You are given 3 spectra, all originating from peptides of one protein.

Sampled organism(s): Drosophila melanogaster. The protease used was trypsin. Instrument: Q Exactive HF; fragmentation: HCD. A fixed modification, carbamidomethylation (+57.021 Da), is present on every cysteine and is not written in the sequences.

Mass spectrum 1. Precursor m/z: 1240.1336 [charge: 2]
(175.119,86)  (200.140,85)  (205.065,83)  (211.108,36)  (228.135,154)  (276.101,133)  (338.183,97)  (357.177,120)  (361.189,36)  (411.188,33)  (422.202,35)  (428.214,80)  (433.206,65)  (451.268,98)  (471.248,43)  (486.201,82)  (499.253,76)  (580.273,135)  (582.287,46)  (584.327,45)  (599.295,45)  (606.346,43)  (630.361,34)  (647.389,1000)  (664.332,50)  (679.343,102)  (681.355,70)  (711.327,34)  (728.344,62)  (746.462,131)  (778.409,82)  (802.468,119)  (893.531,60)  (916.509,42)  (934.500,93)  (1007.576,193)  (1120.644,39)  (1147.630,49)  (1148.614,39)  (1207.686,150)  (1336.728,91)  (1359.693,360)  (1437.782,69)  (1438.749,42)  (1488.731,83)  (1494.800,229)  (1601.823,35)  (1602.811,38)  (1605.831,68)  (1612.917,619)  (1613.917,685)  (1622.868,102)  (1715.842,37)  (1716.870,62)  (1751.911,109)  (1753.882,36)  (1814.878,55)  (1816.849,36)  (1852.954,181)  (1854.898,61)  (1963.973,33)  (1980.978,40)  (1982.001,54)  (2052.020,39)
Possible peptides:
1. NLEAAQTEQGTESINFVPVIYR, very strong
Peak assignments: y1 175.12, a2 200.14, b2-NH3 211.11, b2 228.14, y2 338.18, b3 357.18, NFV internal 361.19, b4-NH3 411.19, b4 428.21, y3 451.27, b5 499.25, y5-NH3 630.36, y5 647.39, b7-NH3 711.33, b7 728.34, y6 746.46, y7 893.53, y8 1007.58, y9 1120.64, y10 1207.69, y11 1336.73, y12 1437.78, y13 1494.80, y14-NH3 1605.83, y14 1622.87, y15 1751.91, b17-H2O 1814.88, y16 1852.95, y17-NH3 1963.97, y17 1980.98, y18 2052.02

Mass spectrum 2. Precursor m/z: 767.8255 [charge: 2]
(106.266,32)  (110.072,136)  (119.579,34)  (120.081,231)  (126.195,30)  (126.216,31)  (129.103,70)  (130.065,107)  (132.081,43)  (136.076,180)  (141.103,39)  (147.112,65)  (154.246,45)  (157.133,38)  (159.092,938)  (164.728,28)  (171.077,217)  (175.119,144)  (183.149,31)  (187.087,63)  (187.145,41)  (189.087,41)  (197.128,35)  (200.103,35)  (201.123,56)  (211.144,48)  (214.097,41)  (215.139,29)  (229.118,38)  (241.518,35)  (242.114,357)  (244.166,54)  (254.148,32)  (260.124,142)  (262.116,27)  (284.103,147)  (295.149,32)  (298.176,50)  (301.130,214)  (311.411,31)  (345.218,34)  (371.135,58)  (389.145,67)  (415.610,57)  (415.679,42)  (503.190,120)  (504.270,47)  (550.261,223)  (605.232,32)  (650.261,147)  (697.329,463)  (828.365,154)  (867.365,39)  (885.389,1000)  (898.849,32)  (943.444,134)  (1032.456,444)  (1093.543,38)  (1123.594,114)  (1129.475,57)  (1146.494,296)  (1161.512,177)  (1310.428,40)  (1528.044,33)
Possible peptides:
1. SDWNFGMFSNSSR, very strong
Peak assignments: F immonium 120.08, W immonium 159.09, y1 175.12, WN internal 301.13, b3-H2O 371.14, b3 389.15, b4 503.19, y5 550.26, b5 650.26, y6 697.33, y7 828.37, y8-H2O 867.37, y8 885.39, y9 1032.46, y10-NH3 1129.48, y10 1146.49

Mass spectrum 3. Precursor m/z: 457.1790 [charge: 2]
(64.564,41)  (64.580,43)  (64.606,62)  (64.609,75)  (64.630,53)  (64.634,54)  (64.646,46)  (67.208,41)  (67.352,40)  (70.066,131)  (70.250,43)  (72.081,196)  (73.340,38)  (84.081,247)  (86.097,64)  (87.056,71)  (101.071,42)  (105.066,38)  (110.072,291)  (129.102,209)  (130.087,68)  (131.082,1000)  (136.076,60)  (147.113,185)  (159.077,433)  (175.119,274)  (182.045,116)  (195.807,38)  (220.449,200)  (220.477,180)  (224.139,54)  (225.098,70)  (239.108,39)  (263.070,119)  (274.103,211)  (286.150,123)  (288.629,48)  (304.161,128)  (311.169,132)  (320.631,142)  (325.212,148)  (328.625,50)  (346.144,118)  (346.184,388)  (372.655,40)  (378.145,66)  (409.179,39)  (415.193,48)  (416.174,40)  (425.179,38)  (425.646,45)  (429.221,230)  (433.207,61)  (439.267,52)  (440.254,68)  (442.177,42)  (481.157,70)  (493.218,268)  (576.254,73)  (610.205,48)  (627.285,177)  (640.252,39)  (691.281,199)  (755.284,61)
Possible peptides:
1. SADM[+15.9949]M[+15.9949]GGGR, very strong
Peak assignments: a2 131.08, b2 159.08, y1 175.12, b3 274.10, y6-CH4SO^2 288.63, y6^2 320.63, y7-CH4SO^2 346.14, y4 346.18, y7^2 378.15, prec-CH4SO^2 425.18, y5-CH4SO 429.22, y5 493.22, y6-CH4SO 576.25, y6 640.25, y7-CH4SO 691.28, y7 755.28

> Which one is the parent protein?
AFG3 like matrix AAA peptidase subunit 2, isoform A (Afg3l2, Q8T4G5).

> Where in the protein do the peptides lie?
SDWNFGMFSNSSR (124-136), NLEAAQTEQGTESINFVPVIYR (242-263), SADMMGGGR (291-299).

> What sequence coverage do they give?
5% of the sequence (44 out of 826 residues).